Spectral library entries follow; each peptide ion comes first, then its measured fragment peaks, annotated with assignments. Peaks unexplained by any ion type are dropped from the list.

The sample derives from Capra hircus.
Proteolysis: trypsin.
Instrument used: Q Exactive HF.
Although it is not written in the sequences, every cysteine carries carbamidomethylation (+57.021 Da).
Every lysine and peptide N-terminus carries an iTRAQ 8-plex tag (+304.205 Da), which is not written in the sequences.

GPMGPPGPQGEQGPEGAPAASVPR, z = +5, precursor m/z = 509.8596
101.071 14 imm(Q)
102.055 15 imm(E)
127.087 17 GP-CO internal
129.066 6 GA internal
155.082 18 GP internal
169.097 18 AP internal
169.134 12 VP-CO internal
175.119 27 y_1
187.071 10 GE internal
197.128 6 VP internal
199.109 6 PE-CO internal
226.118 9 PQ internal
227.103 14 PE internal
240.136 6 APA internal
252.135 7 GPP internal
255.144 21 y_2-NH3
266.113 7 GPE-H2O internal
272.172 24 y_2
284.124 23 GPE internal
309.156 9 GPPG internal
341.148 6 GPEG internal
349.202 17 y_7++
355.161 6 PEGA internal
362.230 100 b_1
371.241 9 y_3
458.271 22 y_4
477.247 6 PPGPQ internal
529.306 37 y_5
562.334 13 a_3
590.327 17 b_3
600.348 31 y_6
647.345 69 b_4
697.400 57 y_7
825.458 10 y_9
898.474 10 b_7
Chance of being right: 0.99

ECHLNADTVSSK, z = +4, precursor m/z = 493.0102
102.055 10 imm(E)
110.071 95 imm(H)
147.076 19 SS-CO internal
158.092 11 NA-CO internal
175.071 10 SS internal
186.087 13 NA internal
228.134 9 LN internal
269.677 12 y_2++
305.209 13 cleaved tag
366.174 100 b_3++
422.716 40 b_4++
434.251 44 b_1
451.315 60 y_1
470.732 7 b_5-H2O++
479.738 100 b_5++
515.256 39 b_6++
538.347 35 y_2
563.764 7 b_7-H2O++
564.257 19 b_7-NH3++
566.287 13 a_2
572.770 70 b_7++
594.282 63 b_2
614.288 20 b_8-H2O++
625.378 48 y_3
703.346 18 a_3
731.341 60 b_3
844.423 13 b_4
Chance of being right: 0.99

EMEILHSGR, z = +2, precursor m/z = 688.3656
102.055 11 imm(E)
104.053 6 imm(M)
110.071 100 imm(H)
112.087 9 imm(R-NH3)
158.093 10 y_1-NH3
175.119 36 y_1
232.141 11 y_2
305.210 6 cleaved tag
319.172 29 y_3
434.252 49 b_1
439.205 15 y_4-NH3
456.233 19 y_4
565.295 15 b_2
569.315 16 y_5
666.346 8 a_3
682.390 18 y_6
694.335 48 b_3
779.420 6 a_4
807.421 26 b_4
811.436 11 y_7
920.504 10 b_5
942.483 18 y_8
Chance of being right: 0.99

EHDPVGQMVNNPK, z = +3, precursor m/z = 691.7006
101.071 14 imm(Q)
104.053 12 imm(M)
110.071 19 imm(H)
158.093 8 GQ-CO internal
186.087 9 GQ internal
274.686 13 y_2++
286.157 7 b_2++
305.210 11 cleaved tag
334.666 9 b_3-H2O++
343.672 100 b_3++
345.156 14 MVN internal
382.208 10 PVGQ internal
392.197 32 b_4++
434.252 35 b_1
441.731 29 b_5++
451.314 22 y_1
470.243 20 b_6++
534.272 57 b_7++
548.366 70 y_2
571.310 14 b_2
686.336 95 b_3
776.450 9 y_4
882.449 8 b_5
939.479 16 b_6
1067.538 9 b_7
Chance of being right: 0.99

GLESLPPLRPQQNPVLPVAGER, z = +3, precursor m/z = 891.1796
102.055 13 imm(E)
112.087 17 imm(R-NH3)
169.134 31 PV-CO internal
175.119 100 y_1
197.129 24 PV internal
226.120 16 PQ internal
268.166 19 PVA internal
344.159 13 y_3-NH3
362.230 77 b_1
415.194 19 y_4-NH3
432.220 15 y_4
447.323 25 a_2
475.314 38 b_2
604.360 38 b_3
611.313 20 y_6-NH3
628.341 54 y_6
673.377 25 b_4-H2O
691.393 41 b_4
741.427 14 y_7
786.461 20 b_5-H2O
804.471 31 b_5
867.998 14 b_13++
868.493 28 b_13++ M+1
926.024 17 y_17-NH3++
934.530 40 y_17++
937.545 38 y_9
938.550 40 y_9 M+1
1404.759 27 y_13
Chance of being right: 0.99